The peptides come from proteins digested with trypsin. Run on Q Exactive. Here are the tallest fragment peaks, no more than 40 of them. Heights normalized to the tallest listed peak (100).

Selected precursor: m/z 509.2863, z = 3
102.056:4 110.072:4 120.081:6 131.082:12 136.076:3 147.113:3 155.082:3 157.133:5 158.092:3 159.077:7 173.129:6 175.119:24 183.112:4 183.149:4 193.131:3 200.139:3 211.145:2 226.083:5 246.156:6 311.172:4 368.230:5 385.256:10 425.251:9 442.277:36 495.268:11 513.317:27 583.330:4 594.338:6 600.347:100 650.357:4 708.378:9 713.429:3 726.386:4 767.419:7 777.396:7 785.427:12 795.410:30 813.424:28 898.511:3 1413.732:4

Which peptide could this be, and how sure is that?
ENIRVNSISAGPIR
Reliability: very high

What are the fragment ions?
102.06 is a1+, 131.08 is internal SA-CO, 155.08 is internal GP, 158.09 is y1-NH3+, 159.08 is internal SA, 175.12 is y1+, 183.15 is internal PI-CO, 193.13 is y3++, 211.15 is internal PI, 226.08 is b2-H2O+, 368.23 is y3-NH3+, 385.26 is y3+, 425.25 is y4-NH3+, 442.28 is y4+, 495.27 is b4-H2O+, 513.32 is y5+, 594.34 is b5-H2O+, 600.35 is y6+, 708.38 is b6-H2O+, 713.43 is y7+, 726.39 is b6+, 785.43 is a7+, 795.41 is b7-H2O+, 813.42 is b7+

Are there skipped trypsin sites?
Uncut after R4; total 1.

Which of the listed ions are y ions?
y1, y3, y4, y5, y6 and y7.

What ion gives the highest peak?
The identity of the m/z 600.347 peak is y6+: the last 6 residues (SAGPIR), charge 1+.